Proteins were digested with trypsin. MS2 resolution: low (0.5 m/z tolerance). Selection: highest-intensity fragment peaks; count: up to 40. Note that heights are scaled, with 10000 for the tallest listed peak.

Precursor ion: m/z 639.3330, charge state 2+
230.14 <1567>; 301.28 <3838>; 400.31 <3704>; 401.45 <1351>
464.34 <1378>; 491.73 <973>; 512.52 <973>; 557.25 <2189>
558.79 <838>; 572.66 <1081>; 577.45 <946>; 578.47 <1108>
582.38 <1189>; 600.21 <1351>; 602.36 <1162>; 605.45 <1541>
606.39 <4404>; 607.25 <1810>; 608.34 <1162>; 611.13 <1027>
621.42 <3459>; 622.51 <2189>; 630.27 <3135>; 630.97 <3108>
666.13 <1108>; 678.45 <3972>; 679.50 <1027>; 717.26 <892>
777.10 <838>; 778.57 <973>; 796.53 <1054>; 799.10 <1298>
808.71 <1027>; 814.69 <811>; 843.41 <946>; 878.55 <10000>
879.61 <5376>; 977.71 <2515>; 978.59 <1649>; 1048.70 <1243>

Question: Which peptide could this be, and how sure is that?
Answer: NDAVTVTLTTDK (prob. 99%)

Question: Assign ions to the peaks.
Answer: y4 464.34, y5 577.45, y6 678.45, y8 878.55, y9 977.71, y10 1048.70, b2 230.14, b3 301.28, b4 400.31, b8-H2O 796.53, b6-H2O or y11 2+ 582.38, prec-H2O 2+ 630.27, b4 13C 401.45, y6 13C 679.50, y8 13C 879.61, y9 13C 978.59

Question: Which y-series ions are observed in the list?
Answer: y4, y5, y6, y8, y9 and y10.

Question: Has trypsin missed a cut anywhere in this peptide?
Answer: No site was missed.